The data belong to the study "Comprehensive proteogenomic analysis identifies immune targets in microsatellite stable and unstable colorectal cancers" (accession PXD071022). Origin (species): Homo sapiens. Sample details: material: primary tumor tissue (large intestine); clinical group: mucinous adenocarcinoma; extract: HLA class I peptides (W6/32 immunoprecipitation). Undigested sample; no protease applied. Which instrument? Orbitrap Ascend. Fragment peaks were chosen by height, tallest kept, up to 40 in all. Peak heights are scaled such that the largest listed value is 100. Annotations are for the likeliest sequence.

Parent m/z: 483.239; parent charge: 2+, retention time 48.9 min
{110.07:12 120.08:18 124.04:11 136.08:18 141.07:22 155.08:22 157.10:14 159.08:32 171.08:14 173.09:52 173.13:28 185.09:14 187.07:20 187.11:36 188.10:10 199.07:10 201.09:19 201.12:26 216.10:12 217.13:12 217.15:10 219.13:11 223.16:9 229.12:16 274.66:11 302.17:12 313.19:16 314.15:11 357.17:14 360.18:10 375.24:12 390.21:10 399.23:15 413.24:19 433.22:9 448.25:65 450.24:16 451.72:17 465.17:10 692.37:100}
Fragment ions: imm. F 120.08, a(2) 159.08, b(2) 187.07, y(2)-18 187.11, y(7)^2 390.21, y(4) 448.25, y(6) 692.37
Peptide call: GESPFSRSV
Confidence in the match: strong
Chemical formula: C41H64N12O15
Monoisotopic mass: 964.4614 Da
Matched intensity: 35%
Cleavages seen: 3 of 8
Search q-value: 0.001
Taxon: Homo sapiens